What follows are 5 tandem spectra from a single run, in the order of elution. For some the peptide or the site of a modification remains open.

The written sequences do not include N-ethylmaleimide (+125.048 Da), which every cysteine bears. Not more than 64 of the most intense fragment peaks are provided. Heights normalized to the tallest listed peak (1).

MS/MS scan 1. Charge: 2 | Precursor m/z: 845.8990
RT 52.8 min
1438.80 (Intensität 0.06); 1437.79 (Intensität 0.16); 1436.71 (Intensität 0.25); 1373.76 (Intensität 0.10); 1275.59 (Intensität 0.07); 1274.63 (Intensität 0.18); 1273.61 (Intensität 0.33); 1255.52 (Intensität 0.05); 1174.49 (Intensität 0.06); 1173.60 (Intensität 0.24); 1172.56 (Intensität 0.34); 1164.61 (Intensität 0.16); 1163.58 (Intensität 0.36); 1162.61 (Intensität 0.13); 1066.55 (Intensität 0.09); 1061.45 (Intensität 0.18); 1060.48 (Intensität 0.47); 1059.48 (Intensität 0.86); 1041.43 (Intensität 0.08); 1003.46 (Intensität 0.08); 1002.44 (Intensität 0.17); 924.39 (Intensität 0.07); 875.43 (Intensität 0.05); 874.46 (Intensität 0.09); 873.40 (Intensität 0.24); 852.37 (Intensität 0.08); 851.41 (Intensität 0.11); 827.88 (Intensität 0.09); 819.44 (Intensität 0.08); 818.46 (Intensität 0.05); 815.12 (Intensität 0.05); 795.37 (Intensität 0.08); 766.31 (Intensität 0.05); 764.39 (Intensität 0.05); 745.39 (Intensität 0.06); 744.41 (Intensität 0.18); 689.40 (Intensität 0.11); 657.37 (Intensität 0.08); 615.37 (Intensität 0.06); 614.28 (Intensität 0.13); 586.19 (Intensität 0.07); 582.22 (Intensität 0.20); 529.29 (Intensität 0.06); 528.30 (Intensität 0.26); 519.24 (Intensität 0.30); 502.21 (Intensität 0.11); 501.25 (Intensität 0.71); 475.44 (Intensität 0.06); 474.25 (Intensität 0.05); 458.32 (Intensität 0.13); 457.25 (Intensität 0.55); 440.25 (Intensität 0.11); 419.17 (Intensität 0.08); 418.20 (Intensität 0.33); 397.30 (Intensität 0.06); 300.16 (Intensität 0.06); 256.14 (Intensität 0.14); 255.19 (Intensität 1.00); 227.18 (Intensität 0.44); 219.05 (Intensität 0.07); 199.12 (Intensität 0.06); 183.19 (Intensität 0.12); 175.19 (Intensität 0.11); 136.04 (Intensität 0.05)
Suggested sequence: [+26.0157]-VEYTLGEESEAPGQR [80%]; or something else [20%]
Peak annotations:
1438.80 (Intensität 0.06) ?; 1437.79 (Intensität 0.16) y13+i; 1436.71 (Intensität 0.25) y13; 1373.76 (Intensität 0.10) ?; 1275.59 (Intensität 0.07) ?; 1274.63 (Intensität 0.18) y12+i; 1273.61 (Intensität 0.33) y12; 1255.52 (Intensität 0.05) y12-18; 1174.49 (Intensität 0.06) ?; 1173.60 (Intensität 0.24) y11+i; 1172.56 (Intensität 0.34) y11; 1164.61 (Intensität 0.16) b10+i; 1163.58 (Intensität 0.36) b10; 1162.61 (Intensität 0.13) ?; 1066.55 (Intensität 0.09) ?; 1061.45 (Intensität 0.18) ?; 1060.48 (Intensität 0.47) y10+i; 1059.48 (Intensität 0.86) y10; 1041.43 (Intensität 0.08) y10-18; 1003.46 (Intensität 0.08) y9+i; 1002.44 (Intensität 0.17) y9; 924.39 (Intensität 0.07) ?; 875.43 (Intensität 0.05) ?; 874.46 (Intensität 0.09) y8+i; 873.40 (Intensität 0.24) y8; 852.37 (Intensität 0.08) ?; 851.41 (Intensität 0.11) ?; 827.88 (Intensität 0.09) ?; 819.44 (Intensität 0.08) ?; 818.46 (Intensität 0.05) b7; 815.12 (Intensität 0.05) ?; 795.37 (Intensität 0.08) ?; 766.31 (Intensität 0.05) ?; 764.39 (Intensität 0.05) ?; 745.39 (Intensität 0.06) y7+i; 744.41 (Intensität 0.18) y7; 689.40 (Intensität 0.11) b6; 657.37 (Intensität 0.08) y6; 615.37 (Intensität 0.06) b5-18+i; 614.28 (Intensität 0.13) b5-18; 586.19 (Intensität 0.07) ?; 582.22 (Intensität 0.20) ?; 529.29 (Intensität 0.06) y5+i; 528.30 (Intensität 0.26) y5; 519.24 (Intensität 0.30) b4; 502.21 (Intensität 0.11) b4-18+i; 501.25 (Intensität 0.71) b4-18; 475.44 (Intensität 0.06) ?; 474.25 (Intensität 0.05) ?; 458.32 (Intensität 0.13) y4+i; 457.25 (Intensität 0.55) y4; 440.25 (Intensität 0.11) y4-17; 419.17 (Intensität 0.08) b3+i; 418.20 (Intensität 0.33) b3; 397.30 (Intensität 0.06) ?; 300.16 (Intensität 0.06) ?; 256.14 (Intensität 0.14) ?; 255.19 (Intensität 1.00) b2; 227.18 (Intensität 0.44) a2; 219.05 (Intensität 0.07) ?; 199.12 (Intensität 0.06) ?; 183.19 (Intensität 0.12) ?; 175.19 (Intensität 0.11) y1; 136.04 (Intensität 0.05) imm. Y

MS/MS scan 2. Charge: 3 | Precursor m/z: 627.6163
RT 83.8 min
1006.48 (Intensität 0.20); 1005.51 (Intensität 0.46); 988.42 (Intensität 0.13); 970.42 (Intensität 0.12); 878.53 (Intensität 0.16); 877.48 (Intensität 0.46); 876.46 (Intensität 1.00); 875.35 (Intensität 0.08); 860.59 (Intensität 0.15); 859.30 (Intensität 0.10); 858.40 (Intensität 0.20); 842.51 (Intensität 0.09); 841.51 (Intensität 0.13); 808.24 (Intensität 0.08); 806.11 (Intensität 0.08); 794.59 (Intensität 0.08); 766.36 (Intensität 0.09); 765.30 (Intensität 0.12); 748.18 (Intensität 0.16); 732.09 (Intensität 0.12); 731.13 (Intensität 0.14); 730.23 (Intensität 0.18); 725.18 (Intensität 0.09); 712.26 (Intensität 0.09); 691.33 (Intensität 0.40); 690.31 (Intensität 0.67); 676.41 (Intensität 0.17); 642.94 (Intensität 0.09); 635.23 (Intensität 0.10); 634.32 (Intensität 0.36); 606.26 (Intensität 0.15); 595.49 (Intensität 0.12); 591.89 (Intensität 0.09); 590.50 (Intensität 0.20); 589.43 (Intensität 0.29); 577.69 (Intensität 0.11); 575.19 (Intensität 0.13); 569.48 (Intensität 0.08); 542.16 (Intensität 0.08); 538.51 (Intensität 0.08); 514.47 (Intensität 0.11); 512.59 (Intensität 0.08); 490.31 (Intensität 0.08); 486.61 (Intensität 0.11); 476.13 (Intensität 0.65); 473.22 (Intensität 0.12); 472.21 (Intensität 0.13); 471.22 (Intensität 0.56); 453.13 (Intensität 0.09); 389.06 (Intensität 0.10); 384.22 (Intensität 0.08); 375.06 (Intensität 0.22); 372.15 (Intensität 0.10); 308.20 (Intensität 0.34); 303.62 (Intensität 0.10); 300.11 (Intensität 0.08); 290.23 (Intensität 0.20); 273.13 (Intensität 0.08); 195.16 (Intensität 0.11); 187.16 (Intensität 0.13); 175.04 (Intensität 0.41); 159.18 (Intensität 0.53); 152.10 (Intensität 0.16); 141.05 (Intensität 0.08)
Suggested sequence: [+42.0106]-HQYYNQEWTLWDR [85%]; or something else [15%]
Theoretical neutral mass: 1879.8278 Da
Residues the ladder does not order: H1-Q2, Q6-W8
Peak annotations:
1006.48 (Intensität 0.20) ?; 1005.51 (Intensität 0.46) y7 or b7; 988.42 (Intensität 0.13) ?; 970.42 (Intensität 0.12) ?; 878.53 (Intensität 0.16) ?; 877.48 (Intensität 0.46) ?; 876.46 (Intensität 1.00) y6 or b6; 875.35 (Intensität 0.08) ?; 860.59 (Intensität 0.15) ?; 859.30 (Intensität 0.10) ?; 858.40 (Intensität 0.20) b6-18 or y6-18; 842.51 (Intensität 0.09) ?; 841.51 (Intensität 0.13) ?; 808.24 (Intensität 0.08) ?; 806.11 (Intensität 0.08) ?; 794.59 (Intensität 0.08) ?; 766.36 (Intensität 0.09) ?; 765.30 (Intensität 0.12) ?; 748.18 (Intensität 0.16) b5; 732.09 (Intensität 0.12) ?; 731.13 (Intensität 0.14) ?; 730.23 (Intensität 0.18) ?; 725.18 (Intensität 0.09) ?; 712.26 (Intensität 0.09) ?; 691.33 (Intensität 0.40) ?; 690.31 (Intensität 0.67) y5; 676.41 (Intensität 0.17) ?; 642.94 (Intensität 0.09) ?; 635.23 (Intensität 0.10) b4+i; 634.32 (Intensität 0.36) b4; 606.26 (Intensität 0.15) ?; 595.49 (Intensität 0.12) ?; 591.89 (Intensität 0.09) ?; 590.50 (Intensität 0.20) ?; 589.43 (Intensität 0.29) y4; 577.69 (Intensität 0.11) ?; 575.19 (Intensität 0.13) ?; 569.48 (Intensität 0.08) ?; 542.16 (Intensität 0.08) ?; 538.51 (Intensität 0.08) ?; 514.47 (Intensität 0.11) ?; 512.59 (Intensität 0.08) ?; 490.31 (Intensität 0.08) ?; 486.61 (Intensität 0.11) ?; 476.13 (Intensität 0.65) y3; 473.22 (Intensität 0.12) ?; 472.21 (Intensität 0.13) b3+i; 471.22 (Intensität 0.56) b3; 453.13 (Intensität 0.09) b3-18; 389.06 (Intensität 0.10) ?; 384.22 (Intensität 0.08) ?; 375.06 (Intensität 0.22) ?; 372.15 (Intensität 0.10) ?; 308.20 (Intensität 0.34) b2; 303.62 (Intensität 0.10) ?; 300.11 (Intensität 0.08) ?; 290.23 (Intensität 0.20) y2; 273.13 (Intensität 0.08) y2-17; 195.16 (Intensität 0.11) ?; 187.16 (Intensität 0.13) ?; 175.04 (Intensität 0.41) y1; 159.18 (Intensität 0.53) imm. W; 152.10 (Intensität 0.16) a1; 141.05 (Intensität 0.08) ?

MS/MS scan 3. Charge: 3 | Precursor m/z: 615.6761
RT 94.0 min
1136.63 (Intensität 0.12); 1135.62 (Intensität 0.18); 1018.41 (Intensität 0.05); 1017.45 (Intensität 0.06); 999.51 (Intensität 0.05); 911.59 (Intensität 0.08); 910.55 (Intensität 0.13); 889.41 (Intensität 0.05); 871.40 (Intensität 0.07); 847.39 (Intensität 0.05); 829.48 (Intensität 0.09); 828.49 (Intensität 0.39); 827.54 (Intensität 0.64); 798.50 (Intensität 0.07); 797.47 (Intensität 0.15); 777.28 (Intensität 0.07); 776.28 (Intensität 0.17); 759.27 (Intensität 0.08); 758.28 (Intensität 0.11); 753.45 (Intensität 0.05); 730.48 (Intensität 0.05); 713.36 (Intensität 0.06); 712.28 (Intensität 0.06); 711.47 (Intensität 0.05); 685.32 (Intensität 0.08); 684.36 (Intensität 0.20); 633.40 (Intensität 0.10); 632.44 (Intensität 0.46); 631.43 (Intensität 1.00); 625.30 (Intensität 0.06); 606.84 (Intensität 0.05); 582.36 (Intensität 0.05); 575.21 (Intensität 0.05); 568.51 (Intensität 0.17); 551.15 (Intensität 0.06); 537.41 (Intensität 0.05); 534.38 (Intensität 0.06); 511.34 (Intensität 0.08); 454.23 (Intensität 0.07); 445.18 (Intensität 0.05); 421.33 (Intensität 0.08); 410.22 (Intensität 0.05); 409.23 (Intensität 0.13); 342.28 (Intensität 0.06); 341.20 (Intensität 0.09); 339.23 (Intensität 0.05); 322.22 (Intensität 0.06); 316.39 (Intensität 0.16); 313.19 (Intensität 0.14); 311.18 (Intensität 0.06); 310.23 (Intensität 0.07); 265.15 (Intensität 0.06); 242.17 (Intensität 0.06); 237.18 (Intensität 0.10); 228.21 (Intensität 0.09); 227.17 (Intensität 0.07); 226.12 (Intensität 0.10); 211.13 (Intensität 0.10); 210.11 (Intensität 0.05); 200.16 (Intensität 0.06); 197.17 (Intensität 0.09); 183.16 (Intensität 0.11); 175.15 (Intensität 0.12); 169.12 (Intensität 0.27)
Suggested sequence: [+42.0106]-QGILGAQPQLIFQPHR [85%]; or something else [15%]
Theoretical neutral mass: 1844.0057 Da
Residues the ladder does not order: Q1-G2, P8-Q9, P14-H15
Peak annotations:
1136.63 (Intensität 0.12) y9+i; 1135.62 (Intensität 0.18) y9; 1018.41 (Intensität 0.05) ?; 1017.45 (Intensität 0.06) ?; 999.51 (Intensität 0.05) ?; 911.59 (Intensität 0.08) y7+i; 910.55 (Intensität 0.13) y7; 889.41 (Intensität 0.05) ?; 871.40 (Intensität 0.07) ?; 847.39 (Intensität 0.05) ?; 829.48 (Intensität 0.09) ?; 828.49 (Intensität 0.39) ?; 827.54 (Intensität 0.64) ?; 798.50 (Intensität 0.07) y6+i; 797.47 (Intensität 0.15) y6; 777.28 (Intensität 0.07) ?; 776.28 (Intensität 0.17) ?; 759.27 (Intensität 0.08) ?; 758.28 (Intensität 0.11) ?; 753.45 (Intensität 0.05) ?; 730.48 (Intensität 0.05) ?; 713.36 (Intensität 0.06) ?; 712.28 (Intensität 0.06) ?; 711.47 (Intensität 0.05) ?; 685.32 (Intensität 0.08) y5+i; 684.36 (Intensität 0.20) y5; 633.40 (Intensität 0.10) ?; 632.44 (Intensität 0.46) ?; 631.43 (Intensität 1.00) ?; 625.30 (Intensität 0.06) ?; 606.84 (Intensität 0.05) ?; 582.36 (Intensität 0.05) b6; 575.21 (Intensität 0.05) ?; 568.51 (Intensität 0.17) y9(2+); 551.15 (Intensität 0.06) ?; 537.41 (Intensität 0.05) y4; 534.38 (Intensität 0.06) ?; 511.34 (Intensität 0.08) b5; 454.23 (Intensität 0.07) b4; 445.18 (Intensität 0.05) ?; 421.33 (Intensität 0.08) ?; 410.22 (Intensität 0.05) y3+i; 409.23 (Intensität 0.13) y3; 342.28 (Intensität 0.06) ?; 341.20 (Intensität 0.09) b3; 339.23 (Intensität 0.05) ?; 322.22 (Intensität 0.06) ?; 316.39 (Intensität 0.16) ?; 313.19 (Intensität 0.14) a3; 311.18 (Intensität 0.06) ?; 310.23 (Intensität 0.07) ?; 265.15 (Intensität 0.06) ?; 242.17 (Intensität 0.06) ?; 237.18 (Intensität 0.10) ?; 228.21 (Intensität 0.09) b2; 227.17 (Intensität 0.07) ?; 226.12 (Intensität 0.10) ?; 211.13 (Intensität 0.10) b2-17; 210.11 (Intensität 0.05) b2-18; 200.16 (Intensität 0.06) a2; 197.17 (Intensität 0.09) ?; 183.16 (Intensität 0.11) ?; 175.15 (Intensität 0.12) y1; 169.12 (Intensität 0.27) ?

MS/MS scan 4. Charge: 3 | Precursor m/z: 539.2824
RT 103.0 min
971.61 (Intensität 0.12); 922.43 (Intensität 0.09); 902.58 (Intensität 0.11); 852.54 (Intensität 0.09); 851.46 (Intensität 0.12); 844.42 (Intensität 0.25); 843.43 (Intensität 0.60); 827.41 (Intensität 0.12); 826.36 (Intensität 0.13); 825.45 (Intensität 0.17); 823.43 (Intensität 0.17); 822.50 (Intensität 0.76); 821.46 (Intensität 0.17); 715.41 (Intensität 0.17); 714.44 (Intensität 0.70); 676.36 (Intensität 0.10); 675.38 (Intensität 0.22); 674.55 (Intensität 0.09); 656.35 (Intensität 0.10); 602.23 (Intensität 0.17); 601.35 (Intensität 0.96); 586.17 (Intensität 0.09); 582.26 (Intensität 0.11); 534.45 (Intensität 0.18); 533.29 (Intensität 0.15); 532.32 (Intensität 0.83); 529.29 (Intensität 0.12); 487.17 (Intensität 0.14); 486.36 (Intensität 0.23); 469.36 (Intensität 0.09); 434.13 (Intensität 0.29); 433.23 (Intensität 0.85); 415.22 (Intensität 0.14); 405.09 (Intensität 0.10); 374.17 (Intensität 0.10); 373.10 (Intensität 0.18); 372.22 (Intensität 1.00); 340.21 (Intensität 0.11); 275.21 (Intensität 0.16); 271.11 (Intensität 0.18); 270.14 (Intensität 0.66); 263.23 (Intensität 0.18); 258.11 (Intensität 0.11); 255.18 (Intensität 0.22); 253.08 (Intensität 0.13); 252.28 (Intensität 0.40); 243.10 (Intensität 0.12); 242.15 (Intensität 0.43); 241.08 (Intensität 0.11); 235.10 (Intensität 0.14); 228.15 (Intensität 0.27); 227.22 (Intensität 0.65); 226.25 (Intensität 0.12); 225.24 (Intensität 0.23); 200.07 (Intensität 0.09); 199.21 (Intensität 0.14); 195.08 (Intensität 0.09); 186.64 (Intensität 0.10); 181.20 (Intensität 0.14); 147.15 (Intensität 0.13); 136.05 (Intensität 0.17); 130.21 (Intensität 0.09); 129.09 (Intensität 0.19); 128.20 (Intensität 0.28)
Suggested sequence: [+42.0106]-NIYVLQELDNPGAK [85%]; or something else [15%]
Theoretical neutral mass: 1614.8253 Da
Residues the ladder does not order: N1-I2, D9-N10, G12-A13
Peak annotations:
971.61 (Intensität 0.12) y9; 922.43 (Intensität 0.09) ?; 902.58 (Intensität 0.11) b7; 852.54 (Intensität 0.09) ?; 851.46 (Intensität 0.12) ?; 844.42 (Intensität 0.25) y8+i; 843.43 (Intensität 0.60) y8; 827.41 (Intensität 0.12) ?; 826.36 (Intensität 0.13) ?; 825.45 (Intensität 0.17) ?; 823.43 (Intensität 0.17) ?; 822.50 (Intensität 0.76) ?; 821.46 (Intensität 0.17) ?; 715.41 (Intensität 0.17) y7+i; 714.44 (Intensität 0.70) y7; 676.36 (Intensität 0.10) ?; 675.38 (Intensität 0.22) ?; 674.55 (Intensität 0.09) ?; 656.35 (Intensität 0.10) ?; 602.23 (Intensität 0.17) y6+i; 601.35 (Intensität 0.96) y6; 586.17 (Intensität 0.09) ?; 582.26 (Intensität 0.11) ?; 534.45 (Intensität 0.18) ?; 533.29 (Intensität 0.15) b4+i; 532.32 (Intensität 0.83) b4; 529.29 (Intensität 0.12) ?; 487.17 (Intensität 0.14) ?; 486.36 (Intensität 0.23) y5 or y9(2+); 469.36 (Intensität 0.09) ?; 434.13 (Intensität 0.29) b3+i; 433.23 (Intensität 0.85) b3; 415.22 (Intensität 0.14) b3-18; 405.09 (Intensität 0.10) ?; 374.17 (Intensität 0.10) ?; 373.10 (Intensität 0.18) y4+i; 372.22 (Intensität 1.00) y4; 340.21 (Intensität 0.11) ?; 275.21 (Intensität 0.16) y3; 271.11 (Intensität 0.18) ?; 270.14 (Intensität 0.66) b2; 263.23 (Intensität 0.18) ?; 258.11 (Intensität 0.11) ?; 255.18 (Intensität 0.22) ?; 253.08 (Intensität 0.13) ?; 252.28 (Intensität 0.40) ?; 243.10 (Intensität 0.12) ?; 242.15 (Intensität 0.43) a2; 241.08 (Intensität 0.11) ?; 235.10 (Intensität 0.14) ?; 228.15 (Intensität 0.27) ?; 227.22 (Intensität 0.65) ?; 226.25 (Intensität 0.12) ?; 225.24 (Intensität 0.23) ?; 200.07 (Intensität 0.09) ?; 199.21 (Intensität 0.14) ?; 195.08 (Intensität 0.09) ?; 186.64 (Intensität 0.10) y4(2+); 181.20 (Intensität 0.14) ?; 147.15 (Intensität 0.13) y1; 136.05 (Intensität 0.17) imm. Y; 130.21 (Intensität 0.09) ?; 129.09 (Intensität 0.19) ?; 128.20 (Intensität 0.28) ?

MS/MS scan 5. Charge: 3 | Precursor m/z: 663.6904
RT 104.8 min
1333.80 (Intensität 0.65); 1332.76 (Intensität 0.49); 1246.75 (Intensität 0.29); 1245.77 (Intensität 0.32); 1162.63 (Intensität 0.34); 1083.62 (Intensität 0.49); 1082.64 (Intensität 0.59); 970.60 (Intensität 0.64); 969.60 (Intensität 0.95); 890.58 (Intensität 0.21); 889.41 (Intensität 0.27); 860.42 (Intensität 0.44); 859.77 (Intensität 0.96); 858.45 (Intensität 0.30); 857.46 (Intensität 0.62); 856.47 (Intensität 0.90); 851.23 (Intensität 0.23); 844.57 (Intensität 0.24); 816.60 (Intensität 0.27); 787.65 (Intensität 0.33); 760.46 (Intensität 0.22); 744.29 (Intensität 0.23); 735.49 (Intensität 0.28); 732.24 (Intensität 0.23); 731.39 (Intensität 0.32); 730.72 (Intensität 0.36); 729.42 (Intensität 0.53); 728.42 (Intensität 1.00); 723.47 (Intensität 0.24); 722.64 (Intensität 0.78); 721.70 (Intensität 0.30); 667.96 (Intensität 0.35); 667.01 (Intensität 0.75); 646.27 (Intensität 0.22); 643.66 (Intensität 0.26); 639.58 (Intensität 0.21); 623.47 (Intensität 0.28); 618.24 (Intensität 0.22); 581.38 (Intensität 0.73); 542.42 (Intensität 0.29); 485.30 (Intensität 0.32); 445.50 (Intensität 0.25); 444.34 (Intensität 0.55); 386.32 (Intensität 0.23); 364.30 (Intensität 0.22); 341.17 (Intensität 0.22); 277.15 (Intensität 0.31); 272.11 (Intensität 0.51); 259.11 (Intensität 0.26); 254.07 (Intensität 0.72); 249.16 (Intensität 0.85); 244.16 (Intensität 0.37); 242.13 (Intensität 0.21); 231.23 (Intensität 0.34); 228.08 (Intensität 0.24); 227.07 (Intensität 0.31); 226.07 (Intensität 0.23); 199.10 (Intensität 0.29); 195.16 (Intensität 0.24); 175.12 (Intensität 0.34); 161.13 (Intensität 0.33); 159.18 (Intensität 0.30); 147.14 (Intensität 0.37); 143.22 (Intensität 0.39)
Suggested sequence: [+42.0106]-TQSGLQSYLLQFHGLVR [70%]; or something else [30%]
Peak annotations:
1333.80 (Intensität 0.65) ?; 1332.76 (Intensität 0.49) y11; 1246.75 (Intensität 0.29) y10+i; 1245.77 (Intensität 0.32) y10; 1162.63 (Intensität 0.34) ?; 1083.62 (Intensität 0.49) y9+i; 1082.64 (Intensität 0.59) y9; 970.60 (Intensität 0.64) y8+i; 969.60 (Intensität 0.95) y8; 890.58 (Intensität 0.21) ?; 889.41 (Intensität 0.27) b8-18; 860.42 (Intensität 0.44) ?; 859.77 (Intensität 0.96) y15(2+); 858.45 (Intensität 0.30) ?; 857.46 (Intensität 0.62) y7+i; 856.47 (Intensität 0.90) y7; 851.23 (Intensität 0.23) ?; 844.57 (Intensität 0.24) ?; 816.60 (Intensität 0.27) ?; 787.65 (Intensität 0.33) y13(2+); 760.46 (Intensität 0.22) ?; 744.29 (Intensität 0.23) b7; 735.49 (Intensität 0.28) ?; 732.24 (Intensität 0.23) ?; 731.39 (Intensität 0.32) ?; 730.72 (Intensität 0.36) y12(2+); 729.42 (Intensität 0.53) y6+i; 728.42 (Intensität 1.00) y6; 723.47 (Intensität 0.24) ?; 722.64 (Intensität 0.78) ?; 721.70 (Intensität 0.30) ?; 667.96 (Intensität 0.35) ?; 667.01 (Intensität 0.75) y11(2+); 646.27 (Intensität 0.22) ?; 643.66 (Intensität 0.26) ?; 639.58 (Intensität 0.21) ?; 623.47 (Intensität 0.28) y10(2+); 618.24 (Intensität 0.22) ?; 581.38 (Intensität 0.73) y5; 542.42 (Intensität 0.29) ?; 485.30 (Intensität 0.32) y8(2+); 445.50 (Intensität 0.25) ?; 444.34 (Intensität 0.55) y4; 386.32 (Intensität 0.23) ?; 364.30 (Intensität 0.22) ?; 341.17 (Intensität 0.22) b3-18; 277.15 (Intensität 0.31) ?; 272.11 (Intensität 0.51) b2; 259.11 (Intensität 0.26) ?; 254.07 (Intensität 0.72) b2-18; 249.16 (Intensität 0.85) ?; 244.16 (Intensität 0.37) a2; 242.13 (Intensität 0.21) ?; 231.23 (Intensität 0.34) ?; 228.08 (Intensität 0.24) ?; 227.07 (Intensität 0.31) ?; 226.07 (Intensität 0.23) ?; 199.10 (Intensität 0.29) ?; 195.16 (Intensität 0.24) ?; 175.12 (Intensität 0.34) y1; 161.13 (Intensität 0.33) ?; 159.18 (Intensität 0.30) ?; 147.14 (Intensität 0.37) ?; 143.22 (Intensität 0.39) ?

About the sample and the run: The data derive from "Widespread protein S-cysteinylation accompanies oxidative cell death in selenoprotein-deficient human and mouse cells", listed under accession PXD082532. Species listed for the study: Homo sapiens and Mus musculus. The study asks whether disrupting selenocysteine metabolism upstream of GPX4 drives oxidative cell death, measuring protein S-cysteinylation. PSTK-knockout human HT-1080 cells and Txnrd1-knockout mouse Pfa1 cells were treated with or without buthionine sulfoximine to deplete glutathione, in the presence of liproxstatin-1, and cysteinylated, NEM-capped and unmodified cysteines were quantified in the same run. The sample: extract: in-gel tryptic digest. Digestion was done with trypsin. Spectra were acquired by HCD fragmentation; the instrument was Orbitrap Fusion Lumos. Fragments were measured at unit resolution, so match them within 0.5 m/z.